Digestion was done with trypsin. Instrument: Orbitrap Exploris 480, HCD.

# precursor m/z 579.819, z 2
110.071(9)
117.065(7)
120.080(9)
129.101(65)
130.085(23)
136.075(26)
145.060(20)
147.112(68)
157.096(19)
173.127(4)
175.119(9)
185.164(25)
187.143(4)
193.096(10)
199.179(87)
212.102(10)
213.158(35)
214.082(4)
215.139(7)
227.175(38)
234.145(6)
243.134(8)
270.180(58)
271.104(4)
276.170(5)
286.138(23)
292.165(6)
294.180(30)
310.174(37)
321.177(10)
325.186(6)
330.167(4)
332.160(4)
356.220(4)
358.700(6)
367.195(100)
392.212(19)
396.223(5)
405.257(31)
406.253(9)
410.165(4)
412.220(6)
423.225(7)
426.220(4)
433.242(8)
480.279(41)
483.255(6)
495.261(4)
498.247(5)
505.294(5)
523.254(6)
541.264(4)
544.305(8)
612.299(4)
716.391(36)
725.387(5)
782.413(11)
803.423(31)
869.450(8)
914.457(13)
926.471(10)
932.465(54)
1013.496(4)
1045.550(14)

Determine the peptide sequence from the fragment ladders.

Precursor neutral mass is 1157.623 Da (m/z 579.819, charge state 2+).

The y-ion series, read from the C-terminus, with a start of 19.018 (water plus a proton):
y1 147.112: +128.094 = K
y2 234.145: +87.033 = S
y3 321.177: +87.032 = S
y4 392.212: +71.035 = A
y5 505.294: +113.082 = L/I
y7 716.391: +211.097 = tentatively N + P, order unknown
y8 803.423: +87.032 = S
y9 932.465: +129.042 = E
y10 1045.550: +113.085 = L/I
Delta (MH+ - last y): 113.08 = L/I

From a start of one proton (1.007), the b ions read from the N-terminal end:
b2 227.175: +226.168 = a gap consistent with L/I + L/I
b3 356.220: +129.045 = E

Combined: LLES<gap 211.097>LASSK. These steps give only the mass of each gap. L is written for L/I.

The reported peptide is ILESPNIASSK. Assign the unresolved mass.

PN accounts for the 211.097 gap (calc. 211.096).
The whole peptide comes to 1157.629 Da, against 1157.623 measured.

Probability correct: 0.99
Fragment ions: y1 at 147.112, y2 at 234.145, y3 at 321.177, y4 at 392.212, y5 at 505.294, y6++ at 310.174, y7 at 716.391, y7++ at 358.700, y8 at 803.423, y9 at 932.465, y10 at 1045.550, b2 at 227.175, b3 at 356.220, y1-H2O at 129.101, y1-NH3 at 130.085, y9-H2O at 914.457, a2 at 199.179, int PNI at 325.186, int LES at 330.167, int PNIA at 396.223, int SPNI at 412.220, int PNIAS at 483.255